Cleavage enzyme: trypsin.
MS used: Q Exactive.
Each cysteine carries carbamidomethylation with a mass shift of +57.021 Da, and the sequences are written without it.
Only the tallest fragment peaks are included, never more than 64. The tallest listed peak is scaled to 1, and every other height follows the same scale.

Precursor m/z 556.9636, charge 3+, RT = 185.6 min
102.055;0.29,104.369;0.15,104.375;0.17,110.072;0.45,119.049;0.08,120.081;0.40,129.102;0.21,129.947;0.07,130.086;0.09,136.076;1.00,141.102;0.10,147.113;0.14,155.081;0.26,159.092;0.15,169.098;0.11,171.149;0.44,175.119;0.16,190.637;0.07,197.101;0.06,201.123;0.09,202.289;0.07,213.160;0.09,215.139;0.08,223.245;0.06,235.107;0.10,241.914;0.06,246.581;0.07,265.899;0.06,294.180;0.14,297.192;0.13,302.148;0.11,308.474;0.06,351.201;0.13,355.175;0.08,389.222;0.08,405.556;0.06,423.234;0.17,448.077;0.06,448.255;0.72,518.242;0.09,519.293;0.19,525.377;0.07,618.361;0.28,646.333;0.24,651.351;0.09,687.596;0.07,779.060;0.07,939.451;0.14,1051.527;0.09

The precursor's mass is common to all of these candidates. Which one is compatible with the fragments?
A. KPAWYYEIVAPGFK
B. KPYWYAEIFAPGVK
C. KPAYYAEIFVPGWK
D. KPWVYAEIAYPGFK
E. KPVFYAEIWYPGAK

Candidate A, KPAWYYEIVAPGFK. A count of matched b and y ions gives 9 for A, 4 for B, 2 for C, 4 for D and 1 for E.

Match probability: 99%
Peak labels: 136.076 (imm. Y); 448.255 (y4); 120.081 (imm. F); 102.055 (imm. E); 618.361 (y6); 155.081 (int. PG); 646.333 (b5); 129.102 (y1-18); 519.293 (y5); 159.092 (imm. W); 294.180 (y2); 147.113 (y1); 297.192 (b3); 351.201 (y3); 169.098 (int. PA); 302.148 (int. PGF); 141.102 (int. PA-28); 213.160 (int. IV); 1051.527 (b8); 518.242 (int. PAWY); 130.086 (y1-17); 355.175 (int. PAW)